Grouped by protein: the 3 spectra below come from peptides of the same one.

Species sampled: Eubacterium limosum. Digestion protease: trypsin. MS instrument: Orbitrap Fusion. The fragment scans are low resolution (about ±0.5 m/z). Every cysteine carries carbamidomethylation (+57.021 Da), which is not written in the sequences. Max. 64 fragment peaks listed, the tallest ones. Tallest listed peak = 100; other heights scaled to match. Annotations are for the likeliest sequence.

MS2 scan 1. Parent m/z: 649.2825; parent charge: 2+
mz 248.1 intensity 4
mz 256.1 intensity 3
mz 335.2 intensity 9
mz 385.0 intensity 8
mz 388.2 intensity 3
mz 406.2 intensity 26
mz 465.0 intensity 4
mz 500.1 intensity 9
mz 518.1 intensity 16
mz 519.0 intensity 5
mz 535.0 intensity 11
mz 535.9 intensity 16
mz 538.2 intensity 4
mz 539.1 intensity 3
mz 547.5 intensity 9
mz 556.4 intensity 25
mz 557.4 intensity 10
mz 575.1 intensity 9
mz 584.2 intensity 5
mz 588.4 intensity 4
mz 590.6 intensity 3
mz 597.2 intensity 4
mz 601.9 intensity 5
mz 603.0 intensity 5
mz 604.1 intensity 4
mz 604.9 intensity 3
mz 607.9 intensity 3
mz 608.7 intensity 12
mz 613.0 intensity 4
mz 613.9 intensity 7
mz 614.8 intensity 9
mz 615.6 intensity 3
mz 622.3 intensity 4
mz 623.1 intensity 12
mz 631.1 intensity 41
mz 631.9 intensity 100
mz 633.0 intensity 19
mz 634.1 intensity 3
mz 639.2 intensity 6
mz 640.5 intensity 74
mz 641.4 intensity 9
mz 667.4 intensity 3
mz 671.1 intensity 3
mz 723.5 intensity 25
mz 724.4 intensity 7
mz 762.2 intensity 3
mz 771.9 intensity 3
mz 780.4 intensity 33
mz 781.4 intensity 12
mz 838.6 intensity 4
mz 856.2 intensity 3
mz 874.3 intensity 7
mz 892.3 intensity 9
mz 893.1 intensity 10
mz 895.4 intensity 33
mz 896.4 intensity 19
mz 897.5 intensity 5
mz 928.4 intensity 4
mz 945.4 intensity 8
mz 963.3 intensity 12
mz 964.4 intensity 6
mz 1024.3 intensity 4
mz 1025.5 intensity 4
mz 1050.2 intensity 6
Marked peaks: {"248.1": "y2 +TK", "335.2": "y3 +S", "406.2": "y4 +A", "723.5": "y7 +PGY", "780.4": "y8 +G", "895.4": "y9 +D", "556.4": "y11^2 +SE", "613.9": "y12^2 +D", "518.1": "b5", "575.1": "b6 +G", "892.3": "b9 +PGY", "963.3": "b10 +A", "388.2": "y4-18", "256.1": "b3-18", "500.1": "b5-18", "874.3": "b9-18", "945.4": "b10-18", "640.5": "prec-18^2", "519.0": "b5 iso1", "724.4": "y7 iso1", "781.4": "y8 iso1", "896.4": "y9 iso1", "964.4": "b10 iso1"}
Sequences that fit:
1) ADSEDGPGYASTK - 99%

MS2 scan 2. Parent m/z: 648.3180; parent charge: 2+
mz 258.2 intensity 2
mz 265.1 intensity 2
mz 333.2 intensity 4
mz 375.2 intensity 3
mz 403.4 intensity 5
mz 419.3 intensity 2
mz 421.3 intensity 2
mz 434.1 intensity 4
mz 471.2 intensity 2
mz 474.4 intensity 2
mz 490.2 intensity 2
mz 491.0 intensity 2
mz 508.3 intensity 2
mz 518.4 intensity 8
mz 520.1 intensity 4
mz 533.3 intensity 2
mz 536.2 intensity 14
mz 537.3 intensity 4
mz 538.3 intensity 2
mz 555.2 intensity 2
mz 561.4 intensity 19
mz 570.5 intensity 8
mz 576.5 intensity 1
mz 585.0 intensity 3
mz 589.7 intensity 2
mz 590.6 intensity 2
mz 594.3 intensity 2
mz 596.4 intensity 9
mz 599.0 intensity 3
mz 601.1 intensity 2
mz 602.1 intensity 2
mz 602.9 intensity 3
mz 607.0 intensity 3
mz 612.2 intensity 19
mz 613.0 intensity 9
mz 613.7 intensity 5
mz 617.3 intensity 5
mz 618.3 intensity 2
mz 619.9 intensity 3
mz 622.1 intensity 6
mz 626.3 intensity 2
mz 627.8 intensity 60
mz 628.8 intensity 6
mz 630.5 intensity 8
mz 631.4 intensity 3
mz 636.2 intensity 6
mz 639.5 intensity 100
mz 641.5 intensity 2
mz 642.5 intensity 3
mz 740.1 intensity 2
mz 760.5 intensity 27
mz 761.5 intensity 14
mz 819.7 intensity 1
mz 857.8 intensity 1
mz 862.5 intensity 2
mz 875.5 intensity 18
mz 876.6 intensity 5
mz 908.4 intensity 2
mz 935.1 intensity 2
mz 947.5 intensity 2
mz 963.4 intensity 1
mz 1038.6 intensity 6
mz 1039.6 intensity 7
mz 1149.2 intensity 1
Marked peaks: {"333.2": "y2 +WK", "760.5": "y7", "875.5": "y8 +D", "1038.6": "y9 +Y", "570.5": "y10^2 +T", "599.0": "y11^2 +G", "258.2": "b3 +VGT", "536.2": "b5 +YD", "862.5": "b9", "561.4": "y10-18^2", "403.4": "b4-18", "518.4": "b5-18", "639.5": "prec-18^2", "537.3": "b5 iso1", "761.5": "y7 iso1", "876.6": "y8 iso1"}
Sequences that fit:
1) VGTYDPSAATWK - 99%

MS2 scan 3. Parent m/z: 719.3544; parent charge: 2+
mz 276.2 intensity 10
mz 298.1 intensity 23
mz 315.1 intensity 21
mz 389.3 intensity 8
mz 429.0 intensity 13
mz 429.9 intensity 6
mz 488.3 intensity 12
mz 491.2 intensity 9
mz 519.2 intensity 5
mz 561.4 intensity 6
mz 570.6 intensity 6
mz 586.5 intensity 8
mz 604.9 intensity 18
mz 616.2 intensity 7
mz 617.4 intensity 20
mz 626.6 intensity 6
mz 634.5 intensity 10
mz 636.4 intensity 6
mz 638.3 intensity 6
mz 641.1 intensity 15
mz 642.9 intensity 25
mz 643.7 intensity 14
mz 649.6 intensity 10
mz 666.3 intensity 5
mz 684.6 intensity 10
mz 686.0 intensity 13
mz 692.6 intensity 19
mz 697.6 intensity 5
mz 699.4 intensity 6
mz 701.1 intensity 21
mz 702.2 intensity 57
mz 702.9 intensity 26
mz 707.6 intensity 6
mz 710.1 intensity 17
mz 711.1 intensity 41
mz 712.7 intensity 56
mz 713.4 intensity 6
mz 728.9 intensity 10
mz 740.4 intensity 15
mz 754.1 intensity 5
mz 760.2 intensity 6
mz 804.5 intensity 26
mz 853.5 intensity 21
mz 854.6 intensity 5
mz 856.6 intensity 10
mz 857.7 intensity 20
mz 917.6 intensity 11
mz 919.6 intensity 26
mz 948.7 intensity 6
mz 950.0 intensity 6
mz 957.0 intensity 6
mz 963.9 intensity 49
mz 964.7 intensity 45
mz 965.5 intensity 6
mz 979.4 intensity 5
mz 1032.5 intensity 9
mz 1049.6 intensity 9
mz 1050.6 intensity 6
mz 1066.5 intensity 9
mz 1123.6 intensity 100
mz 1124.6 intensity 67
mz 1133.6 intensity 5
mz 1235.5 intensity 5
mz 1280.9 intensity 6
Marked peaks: {"276.2": "y2 +EK", "389.3": "y3 +L", "488.3": "y4 +V", "804.5": "y7 +STQ", "919.6": "y8 +D", "1066.5": "y9 +F", "1123.6": "y10 +G", "626.6": "y11^2 +Q", "315.1": "b2 +WQ", "519.2": "b4 +GF", "634.5": "b5 +D", "1049.6": "b9", "699.4": "y6-18", "298.1": "b2-17", "1032.5": "b9-17", "491.2": "a4", "617.4": "b5-17 or y11-18^2", "1050.6": "b9 iso1", "1124.6": "y10 iso1"}
Sequences that fit:
1) WQGFDSTQVLEK - 99%

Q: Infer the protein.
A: Peptidase S8/S53 domain-containing protein (B2M23_13750, A0AAC9QW08).

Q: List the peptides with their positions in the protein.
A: ADSEDGPGYASTK (448-460), WQGFDSTQVLEK (523-534), VGTYDPSAATWK (881-892).

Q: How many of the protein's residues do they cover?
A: That is 37 of 1176 residues, so 3%.